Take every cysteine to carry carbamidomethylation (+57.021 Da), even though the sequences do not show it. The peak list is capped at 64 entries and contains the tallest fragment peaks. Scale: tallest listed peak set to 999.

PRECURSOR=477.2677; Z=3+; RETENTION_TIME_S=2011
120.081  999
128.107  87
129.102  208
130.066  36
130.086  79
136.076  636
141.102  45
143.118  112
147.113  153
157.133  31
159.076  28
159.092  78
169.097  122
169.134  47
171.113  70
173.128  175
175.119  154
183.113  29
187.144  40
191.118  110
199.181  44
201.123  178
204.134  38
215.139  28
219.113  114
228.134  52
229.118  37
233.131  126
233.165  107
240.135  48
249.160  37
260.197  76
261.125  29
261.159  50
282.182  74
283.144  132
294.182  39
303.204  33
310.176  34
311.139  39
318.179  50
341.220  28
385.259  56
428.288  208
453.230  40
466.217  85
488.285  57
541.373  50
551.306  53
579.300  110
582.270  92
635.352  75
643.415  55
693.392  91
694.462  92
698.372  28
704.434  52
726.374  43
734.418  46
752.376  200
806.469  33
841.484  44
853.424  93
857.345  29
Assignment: RHDGLFYLPALK (more likely than not); RHDGLFYLPAIK (less likely)
Precursor neutral mass: 1428.781 Da
Fragment assignments for the leading candidate: 120.081 -> Imm-F; 136.076 -> Imm-Y; 428.288 -> y4; 129.102 -> y1-H2O; 147.113 -> y1; 579.300 -> b5; 466.217 -> b4; 130.086 -> y1-NH3; 260.197 -> y2; 282.182 -> int(LPA); 551.306 -> a5; 704.434 -> y6; 541.373 -> y5; 726.374 -> b6; 698.372 -> a6
Looks chimeric with: FAVFGLGNK, charge 2, m/z 476.77; its peaks: 219.113 -> b2; 318.179 -> b3; 488.285 -> y5; 635.352 -> b6; 734.418 -> y7

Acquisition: The digesting enzyme was trypsin. Recorded with HCD fragmentation (instrument: Q Exactive HF).